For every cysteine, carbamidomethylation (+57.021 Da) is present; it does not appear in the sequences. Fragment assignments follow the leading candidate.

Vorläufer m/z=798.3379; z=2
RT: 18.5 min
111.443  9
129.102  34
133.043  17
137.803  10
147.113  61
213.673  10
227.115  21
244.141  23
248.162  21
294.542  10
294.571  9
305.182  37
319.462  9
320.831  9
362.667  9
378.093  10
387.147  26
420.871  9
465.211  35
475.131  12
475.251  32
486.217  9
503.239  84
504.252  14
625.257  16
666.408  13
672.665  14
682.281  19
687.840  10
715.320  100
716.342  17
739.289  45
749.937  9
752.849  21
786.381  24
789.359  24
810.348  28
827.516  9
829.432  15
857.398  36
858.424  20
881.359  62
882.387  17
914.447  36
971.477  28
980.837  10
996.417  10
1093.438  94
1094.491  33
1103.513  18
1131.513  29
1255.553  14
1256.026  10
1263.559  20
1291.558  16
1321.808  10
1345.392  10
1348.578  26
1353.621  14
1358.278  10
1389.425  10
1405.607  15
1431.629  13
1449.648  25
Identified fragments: y1 at 147.113, y2 at 248.162, y3 at 305.182, y4 at 465.211, y7 at 739.289, y9 at 881.359, y11 at 1093.438, b2 at 244.141, b4 at 503.239, b6 at 715.320, b8 at 857.398, b10^2 at 486.217, y1-H2O at 129.102, b2-NH3 at 227.115, b3-NH3 at 387.147, internal GCC at 378.093, imm C(cam) at 133.043
Top hit: SRCVPDAAGGCCGTK (99%)
Elemental formula: C60H102N22O23S3 | Residues whose order the peaks leave open: S1-R2, C3-V4, P5-D6

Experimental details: The sample originates from Homo sapiens. Digestion of the proteins employed trypsin. MS2 fragmentation method: HCD.